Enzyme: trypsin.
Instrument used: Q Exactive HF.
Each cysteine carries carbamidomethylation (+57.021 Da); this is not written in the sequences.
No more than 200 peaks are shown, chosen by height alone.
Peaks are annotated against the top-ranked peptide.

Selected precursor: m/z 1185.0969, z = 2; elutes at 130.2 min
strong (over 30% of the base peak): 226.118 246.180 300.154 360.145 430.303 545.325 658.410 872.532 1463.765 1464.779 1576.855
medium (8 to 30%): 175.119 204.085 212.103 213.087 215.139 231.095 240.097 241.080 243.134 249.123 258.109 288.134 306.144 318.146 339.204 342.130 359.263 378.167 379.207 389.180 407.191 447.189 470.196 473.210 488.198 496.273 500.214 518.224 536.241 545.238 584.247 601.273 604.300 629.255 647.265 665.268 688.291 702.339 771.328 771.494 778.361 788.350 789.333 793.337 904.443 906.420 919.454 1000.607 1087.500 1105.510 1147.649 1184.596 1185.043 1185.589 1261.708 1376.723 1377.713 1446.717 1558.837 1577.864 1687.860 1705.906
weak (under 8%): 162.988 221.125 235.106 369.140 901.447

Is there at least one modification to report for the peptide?
None to report.

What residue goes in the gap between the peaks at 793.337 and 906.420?
Taking the difference yields 113.083, in agreement with leucine or isoleucine (L/I), residue mass 113.084.

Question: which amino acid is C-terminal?
Lysine (K)

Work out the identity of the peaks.
y2 +VK 246.180, y3 +I 359.263, y4 +A 430.303, y5 +D 545.325, y6 +I 658.410, y7 +L 771.494, y8 +T 872.532, y9 +Q 1000.607, y10 +F 1147.649, y11 +N 1261.708, y12 +D 1376.723, y13 +S 1463.765, y14 +L 1576.855, b3 +ASF 306.144, b4 +T 407.191, b5 +E 536.241, b6 +E 665.268, b7 +Q 793.337, b8 +L 906.420, y13-NH3 1446.717, y14-H2O 1558.837, y15-NH3 1687.860, b3-H2O 288.134, b4-H2O 389.180, b5-H2O 518.224, b6-H2O 647.265, int(TE-H2O) 213.087, int(TL) 215.139, int(TE) 231.095, int(SF) 235.106, int(EQ-H2O) 240.097, int(FT) 249.123, int(EQ) 258.109, int(IDA) 300.154, int(FTE) 378.167, int(TEEQ) 488.198, y13 isotope 1464.779, y14 isotope 1577.864

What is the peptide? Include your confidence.
ASFTEEQLSDNFQTLIDAIVK
Confidence: confident

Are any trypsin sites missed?
None were missed.

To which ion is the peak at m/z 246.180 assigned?
Assignment for m/z 246.180: y2, i.e. the last 2 residues (VK), charge 1+.

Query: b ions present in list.
b3, b4, b5, b6, b7 and b8.